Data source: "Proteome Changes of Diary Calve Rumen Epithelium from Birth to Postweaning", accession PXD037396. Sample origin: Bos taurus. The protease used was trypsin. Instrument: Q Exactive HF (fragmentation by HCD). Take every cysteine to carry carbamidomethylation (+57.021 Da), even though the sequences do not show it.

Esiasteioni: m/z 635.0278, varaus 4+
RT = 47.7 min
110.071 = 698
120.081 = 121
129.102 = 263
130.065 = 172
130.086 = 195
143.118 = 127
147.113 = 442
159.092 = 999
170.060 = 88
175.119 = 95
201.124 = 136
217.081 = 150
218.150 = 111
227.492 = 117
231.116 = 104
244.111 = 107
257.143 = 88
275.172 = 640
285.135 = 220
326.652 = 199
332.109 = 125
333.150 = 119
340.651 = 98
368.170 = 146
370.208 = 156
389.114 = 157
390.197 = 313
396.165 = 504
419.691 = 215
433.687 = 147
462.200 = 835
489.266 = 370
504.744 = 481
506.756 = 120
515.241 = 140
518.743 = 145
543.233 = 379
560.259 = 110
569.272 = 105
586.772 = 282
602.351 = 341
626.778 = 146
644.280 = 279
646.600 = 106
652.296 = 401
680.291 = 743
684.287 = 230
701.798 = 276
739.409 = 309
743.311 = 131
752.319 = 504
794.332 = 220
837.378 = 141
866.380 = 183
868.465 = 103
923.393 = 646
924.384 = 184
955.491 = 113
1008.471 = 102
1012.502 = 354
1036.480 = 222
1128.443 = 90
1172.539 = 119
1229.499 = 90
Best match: (-17.03)-QFHFHWGAVNEWGSEHTVDDR
Confidence in the match: more likely than not, 80%
Runners-up: none
Measured neutral mass: 2536.082 Da
Annotated peaks: 110.071 immonium H, 120.081 immonium F, 159.092 immonium W, 175.119 y1, 244.111 y4-NH3++, 340.651 b5++, 368.170 a3, 396.165 b3, 433.687 b6++, 462.200 b7++, 515.241 a4, 543.233 b4, 652.296 a5, 680.291 b5, 866.380 b6, 923.393 b7